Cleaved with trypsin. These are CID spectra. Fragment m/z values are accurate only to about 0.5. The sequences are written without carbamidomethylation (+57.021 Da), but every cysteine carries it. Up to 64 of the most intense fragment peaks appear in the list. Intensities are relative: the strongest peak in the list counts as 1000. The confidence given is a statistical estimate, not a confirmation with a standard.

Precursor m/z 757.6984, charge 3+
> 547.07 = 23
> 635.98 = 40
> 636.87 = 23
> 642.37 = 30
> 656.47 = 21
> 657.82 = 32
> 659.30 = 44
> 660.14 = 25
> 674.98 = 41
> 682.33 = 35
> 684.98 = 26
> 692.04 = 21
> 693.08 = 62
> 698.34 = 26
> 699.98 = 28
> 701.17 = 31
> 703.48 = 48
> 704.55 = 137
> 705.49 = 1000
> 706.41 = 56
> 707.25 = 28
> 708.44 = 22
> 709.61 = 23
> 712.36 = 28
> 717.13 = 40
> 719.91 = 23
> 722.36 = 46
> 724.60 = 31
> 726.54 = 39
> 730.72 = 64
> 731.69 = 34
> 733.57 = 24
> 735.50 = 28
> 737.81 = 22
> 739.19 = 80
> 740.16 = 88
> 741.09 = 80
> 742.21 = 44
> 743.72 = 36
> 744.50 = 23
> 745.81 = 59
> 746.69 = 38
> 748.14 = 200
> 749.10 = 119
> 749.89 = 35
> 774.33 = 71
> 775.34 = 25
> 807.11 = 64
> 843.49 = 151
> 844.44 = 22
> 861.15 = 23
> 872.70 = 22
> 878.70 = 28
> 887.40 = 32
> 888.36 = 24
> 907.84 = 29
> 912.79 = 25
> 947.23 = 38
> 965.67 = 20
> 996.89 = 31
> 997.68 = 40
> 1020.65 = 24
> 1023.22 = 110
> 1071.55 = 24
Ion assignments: y(6) (659.30) | y(18)^2 (1023.22) | b(9) (1071.55)
First choice: ILCEHAYALAQNLDPNSEGR (0.99)
Theoretical neutral mass: 2270.0750 Da
Explained intensity: 5%
Neutral mass: 2270.073 Da
Residues the ladder does not order: C3-L9, A10-D14, P15-R20